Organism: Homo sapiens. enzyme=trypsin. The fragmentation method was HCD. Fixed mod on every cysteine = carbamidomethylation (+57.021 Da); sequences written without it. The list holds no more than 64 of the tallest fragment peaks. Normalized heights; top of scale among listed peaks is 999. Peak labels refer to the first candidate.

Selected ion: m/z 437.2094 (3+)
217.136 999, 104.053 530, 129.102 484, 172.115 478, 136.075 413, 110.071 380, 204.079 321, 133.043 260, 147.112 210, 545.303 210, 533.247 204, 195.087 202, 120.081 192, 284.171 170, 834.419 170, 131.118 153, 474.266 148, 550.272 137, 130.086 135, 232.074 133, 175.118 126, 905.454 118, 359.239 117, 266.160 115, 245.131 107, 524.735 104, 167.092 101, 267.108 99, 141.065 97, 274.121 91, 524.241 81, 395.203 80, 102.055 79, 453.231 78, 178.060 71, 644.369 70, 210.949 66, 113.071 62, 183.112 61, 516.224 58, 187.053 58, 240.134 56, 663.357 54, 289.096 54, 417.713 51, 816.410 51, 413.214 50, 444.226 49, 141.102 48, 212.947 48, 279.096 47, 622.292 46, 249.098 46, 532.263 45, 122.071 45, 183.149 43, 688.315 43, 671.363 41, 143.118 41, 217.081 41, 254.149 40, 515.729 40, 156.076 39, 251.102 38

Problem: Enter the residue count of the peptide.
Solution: Number of residues: 11.

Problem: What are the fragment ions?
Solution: 147.112 y1, 284.171 y2, 413.214 y3, 550.272 y4, 663.357 y5, 834.419 y7, 417.713 y7^2+, 905.454 y8, 453.231 y8^2+, 533.247 y9^2+, 245.131 b2, 129.102 y1-H2O, 130.086 y1-NH3, 266.160 y2-H2O, 395.203 y3-H2O, 532.263 y4-H2O, 816.410 y7-H2O, 444.226 y8-H2O^2+, 524.241 y9-H2O^2+, 524.735 y9-NH3^2+, 217.136 a2, 204.079 internal CA-CO, 232.074 internal CA, 249.098 internal HE-H2O, 267.108 internal HE, 274.121 internal LC, 289.096 internal CAG, 102.055 E immonium, 104.053 M immonium, 110.071 H immonium, 133.043 C(cam) immonium

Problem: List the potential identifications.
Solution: MLCAGNLHEHK
Confidence: near certain
Further peaks fit a co-eluting peptide: GHSEKEVADAIR, charge 3, m/z 437.89; its peaks: 175.118 y1, 195.087 b2, 359.239 y3, 474.266 y4, 545.303 y5, 644.369 y6